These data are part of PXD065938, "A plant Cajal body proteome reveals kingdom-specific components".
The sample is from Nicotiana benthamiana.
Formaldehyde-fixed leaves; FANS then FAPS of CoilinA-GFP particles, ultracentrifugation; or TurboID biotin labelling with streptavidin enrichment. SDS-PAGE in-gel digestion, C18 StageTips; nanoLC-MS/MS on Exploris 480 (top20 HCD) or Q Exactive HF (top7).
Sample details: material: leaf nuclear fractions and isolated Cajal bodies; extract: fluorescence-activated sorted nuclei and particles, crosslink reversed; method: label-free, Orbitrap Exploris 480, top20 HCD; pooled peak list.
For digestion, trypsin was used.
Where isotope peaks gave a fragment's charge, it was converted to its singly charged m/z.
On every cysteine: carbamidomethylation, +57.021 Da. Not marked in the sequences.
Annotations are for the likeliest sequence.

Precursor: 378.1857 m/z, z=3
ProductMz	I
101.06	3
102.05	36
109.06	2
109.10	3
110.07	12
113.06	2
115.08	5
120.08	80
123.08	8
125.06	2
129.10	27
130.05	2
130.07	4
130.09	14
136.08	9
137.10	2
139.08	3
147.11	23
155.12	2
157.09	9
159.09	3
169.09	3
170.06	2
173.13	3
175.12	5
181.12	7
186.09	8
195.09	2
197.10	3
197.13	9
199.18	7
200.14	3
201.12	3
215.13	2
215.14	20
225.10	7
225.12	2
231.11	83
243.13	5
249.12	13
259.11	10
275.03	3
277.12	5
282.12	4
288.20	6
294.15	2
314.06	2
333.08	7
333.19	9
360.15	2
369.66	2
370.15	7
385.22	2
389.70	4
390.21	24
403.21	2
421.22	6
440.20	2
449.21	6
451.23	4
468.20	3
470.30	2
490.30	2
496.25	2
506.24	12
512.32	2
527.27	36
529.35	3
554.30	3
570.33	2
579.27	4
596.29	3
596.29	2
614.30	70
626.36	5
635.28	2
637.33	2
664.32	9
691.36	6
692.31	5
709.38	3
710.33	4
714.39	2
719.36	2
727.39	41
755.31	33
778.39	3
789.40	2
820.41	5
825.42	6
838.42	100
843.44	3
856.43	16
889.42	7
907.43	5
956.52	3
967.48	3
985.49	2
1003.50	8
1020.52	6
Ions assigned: [(147.11, "y1"), (333.19, "y2"), (390.21, "y3"), (527.27, "y4"), (614.30, "y5"), (727.39, "y6"), (243.13, "y6^3"), (856.43, "y7"), (1003.50, "y8"), (277.12, "b2"), (129.10, "y1-H2O"), (130.09, "y1-NH3"), (596.29, "y5-H2O"), (709.38, "y6-H2O"), (838.42, "y7-H2O"), (985.49, "y8-H2O"), (259.11, "b2-H2O"), (102.05, "a1"), (249.12, "a2"), (173.13, "int. LS-CO"), (195.09, "int. HG"), (197.10, "int. SH-CO"), (201.12, "int. LS"), (225.10, "int. SH"), (282.12, "int. SHG"), (468.20, "int. SHGW"), (110.07, "H immonium"), (120.08, "F immonium"), (159.09, "W immonium")]
Ranking:
1. EFELSHGWK - secure
Modifications: none | Formula: C53H73N13O15 | Precursor error: +0.3 ppm | Cleavages seen: 8 of 8 | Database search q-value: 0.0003 | Observed mass: 1131.535 Da | Order taken from the database: none